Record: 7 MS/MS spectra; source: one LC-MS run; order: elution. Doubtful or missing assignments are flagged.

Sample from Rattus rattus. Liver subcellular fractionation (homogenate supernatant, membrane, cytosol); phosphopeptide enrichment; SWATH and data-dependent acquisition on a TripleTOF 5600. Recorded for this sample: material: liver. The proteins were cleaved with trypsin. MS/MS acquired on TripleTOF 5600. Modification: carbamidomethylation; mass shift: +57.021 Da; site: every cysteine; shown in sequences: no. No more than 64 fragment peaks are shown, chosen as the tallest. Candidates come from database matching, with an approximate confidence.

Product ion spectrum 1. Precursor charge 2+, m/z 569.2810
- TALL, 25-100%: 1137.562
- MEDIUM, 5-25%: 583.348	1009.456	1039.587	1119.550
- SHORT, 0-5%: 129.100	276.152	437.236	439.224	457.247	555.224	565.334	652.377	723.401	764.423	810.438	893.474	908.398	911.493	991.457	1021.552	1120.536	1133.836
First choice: KTSAS(ph)PPLEK
Probability: 0.98
Annotated peaks: 276.152 y2 | 457.247 b5-H3PO4 | 555.224 b5 | 565.334 y5-H2O | 583.348 y5 | 652.377 y6-H3PO4 | 723.401 y7-H3PO4 | 764.423 b8-H3PO4 | 810.438 y8-H3PO4 | 893.474 b9-H3PO4 | 908.398 y8 | 911.493 y9-H3PO4 | 991.457 b9 | 1009.456 y9 | 1137.562 parent

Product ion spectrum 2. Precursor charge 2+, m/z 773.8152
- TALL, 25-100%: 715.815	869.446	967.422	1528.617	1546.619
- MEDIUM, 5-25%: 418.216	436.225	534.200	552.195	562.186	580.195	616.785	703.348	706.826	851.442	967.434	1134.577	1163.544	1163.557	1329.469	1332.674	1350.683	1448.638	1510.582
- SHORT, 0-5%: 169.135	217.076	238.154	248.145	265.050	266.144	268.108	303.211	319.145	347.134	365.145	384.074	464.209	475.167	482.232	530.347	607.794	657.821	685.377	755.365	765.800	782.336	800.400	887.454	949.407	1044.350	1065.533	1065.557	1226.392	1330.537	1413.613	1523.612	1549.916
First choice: ESS(ph)PVPSPTS(ph)DRK
Probability: 0.60
Close rivals: ESS(ph)PVPSPT(ph)SDRK (0.15); ESS(ph)PVPS(ph)PTSDRK (0.15)
Positional isomers that this scan does not fully resolve.
Annotated peaks for the first candidate: 303.211 y2 | 384.074 b3 | 482.232 b5-H3PO4 | 562.186 b5-H2O | 580.195 b5 | 616.785 y11-H3PO4++ | 869.446 y8-H3PO4 | 949.407 y8-H2O | 967.422 y8 | 1065.557 y10-H3PO4 | 1163.544 y10 | 1226.392 b11-H2O | 1330.537 y11

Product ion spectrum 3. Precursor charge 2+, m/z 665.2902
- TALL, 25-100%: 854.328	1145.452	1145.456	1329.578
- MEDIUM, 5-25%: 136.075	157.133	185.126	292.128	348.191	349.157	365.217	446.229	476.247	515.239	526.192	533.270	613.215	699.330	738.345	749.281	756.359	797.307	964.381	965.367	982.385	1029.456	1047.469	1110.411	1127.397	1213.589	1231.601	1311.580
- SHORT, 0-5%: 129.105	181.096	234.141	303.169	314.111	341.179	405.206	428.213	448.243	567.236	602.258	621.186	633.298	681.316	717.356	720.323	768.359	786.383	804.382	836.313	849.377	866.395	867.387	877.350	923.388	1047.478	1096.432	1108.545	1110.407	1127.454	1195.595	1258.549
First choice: AIYQGPSS(ph)PDKS
Probability: 0.75
Close rivals: AIYQGPSSPDKS(ph) (0.25)
Positional isomers that this scan does not fully resolve.
Annotated peaks for the first candidate: 136.075 imm Y | 157.133 a2 | 185.126 b2 | 234.141 y2 | 292.128 YQ internal | 341.179 PDK internal | 348.191 b3 | 428.213 y4-H2O | 446.229 y4 | 476.247 b4 | 515.239 y5-H3PO4 | 533.270 b5 | 613.215 y5 | 699.330 y7-H3PO4 | 717.356 b7 | 756.359 y8-H3PO4 | 786.383 b8-H3PO4 | 797.307 y7 | 836.313 y8-H2O | 854.328 y8 | 964.381 b9-NH3 | 965.367 y9-NH3 | 982.385 y9 | 1047.478 y10-H3PO4 | 1096.432 b10 | 1127.454 y10-H2O | 1145.452 y10 | 1258.549 y11 | 1329.578 parent

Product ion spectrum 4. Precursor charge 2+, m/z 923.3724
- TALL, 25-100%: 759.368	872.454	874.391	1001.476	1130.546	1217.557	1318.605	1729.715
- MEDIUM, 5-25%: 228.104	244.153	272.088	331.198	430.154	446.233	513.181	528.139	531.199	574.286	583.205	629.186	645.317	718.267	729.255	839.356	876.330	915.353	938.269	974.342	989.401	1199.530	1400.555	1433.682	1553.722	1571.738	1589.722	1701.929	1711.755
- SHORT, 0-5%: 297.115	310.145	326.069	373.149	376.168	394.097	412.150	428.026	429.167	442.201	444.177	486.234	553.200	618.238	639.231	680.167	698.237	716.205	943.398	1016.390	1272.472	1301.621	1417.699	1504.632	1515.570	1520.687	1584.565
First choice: SAS(ph)SDTSEELNAQDSPK
Probability: 0.55
Close rivals: S(ph)ASSDTSEELNAQDSPK (0.40); SASS(ph)DTSEELNAQDSPK (0.05)
Positional isomers that this scan does not fully resolve.
Annotated peaks for the first candidate: 326.069 b3 | 331.198 y3 | 430.154 b5-H3PO4 | 446.233 y4 | 528.139 b5 | 531.199 b6-H3PO4 | 574.286 y5 | 618.238 b7-H3PO4 | 629.186 b6 | 645.317 y6 | 716.205 b7 | 759.368 y7 | 872.454 y8 | 874.391 parent-H3PO4++ | 876.330 b9-H3PO4 | 989.401 b10-H3PO4 | 1001.476 y9 | 1130.546 y10 | 1199.530 y11-H2O | 1217.557 y11 | 1272.472 b12 | 1318.605 y12 | 1400.555 b13 | 1504.632 b15-H3PO4 | 1515.570 b14 | 1520.687 y14 | 1584.565 b15-H2O | 1589.722 y15-H3PO4

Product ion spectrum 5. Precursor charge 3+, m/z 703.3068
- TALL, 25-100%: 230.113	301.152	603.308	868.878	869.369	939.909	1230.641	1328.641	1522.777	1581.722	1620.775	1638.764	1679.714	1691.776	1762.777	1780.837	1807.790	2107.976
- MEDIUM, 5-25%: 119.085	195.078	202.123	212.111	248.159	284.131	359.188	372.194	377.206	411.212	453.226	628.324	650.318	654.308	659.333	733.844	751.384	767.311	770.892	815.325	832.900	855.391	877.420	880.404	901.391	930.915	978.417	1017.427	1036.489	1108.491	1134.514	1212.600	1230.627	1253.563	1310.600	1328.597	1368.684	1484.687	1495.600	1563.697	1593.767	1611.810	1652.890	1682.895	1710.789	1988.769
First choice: TQAAGPSS(ph)PPRPPT(ph)PEETK
Probability: 0.80
Close rivals: TQAAGPS(ph)SPPRPPT(ph)PEETK (0.15)
Positional isomers that this scan does not fully resolve.
Annotated peaks for the first candidate: 230.113 b2 | 248.159 y2 | 301.152 b3 | 359.188 y3-H2O | 372.194 b4 | 377.206 y3 | 603.308 y5 | 855.391 y16-H3PO4++ | 868.878 y15++ | 930.915 y17-H2O++ | 939.909 y17++ | 978.417 y8 | 1134.514 y9 | 1230.641 y11-H3PO4 | 1310.600 y11-H2O | 1328.641 y11 | 1484.687 y13-H3PO4 | 1495.600 y12 | 1581.722 y14-H3PO4 | 1638.764 y15-H3PO4 | 1679.714 y14 | 1762.777 b17-H3PO4 | 1780.837 y17-H3PO4 | 1807.790 y16

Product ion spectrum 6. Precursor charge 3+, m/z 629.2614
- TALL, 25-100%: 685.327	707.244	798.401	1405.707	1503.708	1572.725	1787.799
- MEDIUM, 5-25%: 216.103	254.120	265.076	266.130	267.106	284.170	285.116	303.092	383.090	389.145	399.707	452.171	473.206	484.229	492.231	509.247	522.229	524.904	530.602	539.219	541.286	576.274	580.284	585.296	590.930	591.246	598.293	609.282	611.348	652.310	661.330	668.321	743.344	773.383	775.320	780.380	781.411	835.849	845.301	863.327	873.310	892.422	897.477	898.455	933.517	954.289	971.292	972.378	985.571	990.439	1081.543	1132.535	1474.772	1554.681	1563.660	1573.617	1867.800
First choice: TNS(ph)PSAS(ph)PSVLSNAEHK
Probability: 0.60
Close rivals: TNS(ph)PS(ph)ASPSVLSNAEHK (0.30); TNSPS(ph)AS(ph)PSVLSNAEHK (0.10)
Positional isomers that this scan does not fully resolve.
Annotated peaks for the first candidate: 267.106 EH internal | 284.170 y2 | 285.116 b3-H3PO4 | 383.090 b3 | 399.707 y7++ | 541.286 y10++ | 580.284 y5-H2O | 598.293 y5 | 685.327 y6 | 707.244 b7-H3PO4 | 743.344 y14-H2O++ | 798.401 y7 | 835.849 y15++ | 897.477 y8 | 971.292 b9-H2O | 1081.543 y10 | 1405.707 y14-H3PO4 | 1503.708 y14 | 1572.725 y15-H3PO4

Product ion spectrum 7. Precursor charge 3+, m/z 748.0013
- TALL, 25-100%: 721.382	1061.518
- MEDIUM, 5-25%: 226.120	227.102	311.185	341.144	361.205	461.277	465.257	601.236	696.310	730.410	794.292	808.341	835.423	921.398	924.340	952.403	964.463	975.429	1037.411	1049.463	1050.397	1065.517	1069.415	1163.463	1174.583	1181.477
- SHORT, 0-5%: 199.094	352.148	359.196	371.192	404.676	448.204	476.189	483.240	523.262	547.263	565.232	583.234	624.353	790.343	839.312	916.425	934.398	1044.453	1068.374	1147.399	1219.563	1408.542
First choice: GSPGALS(ph)SDSELPENPYSQVK
Probability: 0.35
Close rivals: GSPGALSS(ph)DSELPENPYSQVK (0.25); GSPGALSSDS(ph)ELPENPYSQVK (0.15); GS(ph)PGALSSDSELPENPYSQVK (0.10)
Positional isomers that this scan does not fully resolve.
Annotated peaks for the first candidate: 227.102 PE internal | 341.144 PEN internal | 721.382 y6 | 835.423 y7 | 964.463 y8 | 1049.463 y19++ | 1061.518 y9 | 1068.374 b11 | 1163.463 b12-H2O